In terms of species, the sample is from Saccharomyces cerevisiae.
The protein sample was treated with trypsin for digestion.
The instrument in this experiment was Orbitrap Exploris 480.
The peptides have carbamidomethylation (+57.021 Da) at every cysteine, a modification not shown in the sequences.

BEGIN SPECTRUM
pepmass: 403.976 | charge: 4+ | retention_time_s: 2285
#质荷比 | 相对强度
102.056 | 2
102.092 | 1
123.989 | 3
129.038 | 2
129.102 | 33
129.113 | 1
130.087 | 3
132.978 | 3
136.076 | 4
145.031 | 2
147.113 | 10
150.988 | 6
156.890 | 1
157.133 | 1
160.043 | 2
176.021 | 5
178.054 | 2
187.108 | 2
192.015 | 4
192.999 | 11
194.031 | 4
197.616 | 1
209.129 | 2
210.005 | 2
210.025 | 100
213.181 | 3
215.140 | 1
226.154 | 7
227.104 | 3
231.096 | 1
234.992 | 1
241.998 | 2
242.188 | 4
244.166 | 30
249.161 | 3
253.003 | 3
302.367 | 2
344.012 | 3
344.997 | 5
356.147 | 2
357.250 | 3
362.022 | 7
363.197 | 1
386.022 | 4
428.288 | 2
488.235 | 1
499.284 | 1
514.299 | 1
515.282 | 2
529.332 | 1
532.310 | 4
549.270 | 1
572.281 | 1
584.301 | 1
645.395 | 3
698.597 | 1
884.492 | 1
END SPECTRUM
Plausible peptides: {"IKTEEKPEETAIPK": 0.90}
Mods: none | Calculated mass: 1611.8720 Da | Intensity explained: 30% | Backbone bonds with an ion: 6 of 13 | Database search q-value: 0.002 | Source protein: Mitochondrial distribution and morphology protein 38 (MDM38, Q08179) | Residues: 435-448 | Organism: Saccharomyces cerevisiae | Observed mass: 1611.875 Da
Peak annotations: [(147.113, "y1"), (244.166, "y2"), (357.250, "y3"), (428.288, "y4"), (529.332, "y5"), (242.188, "b2"), (129.102, "y1-H2O"), (130.087, "y1-NH3"), (226.154, "y2-H2O"), (584.301, "b5-NH3"), (102.056, "Imm-E")]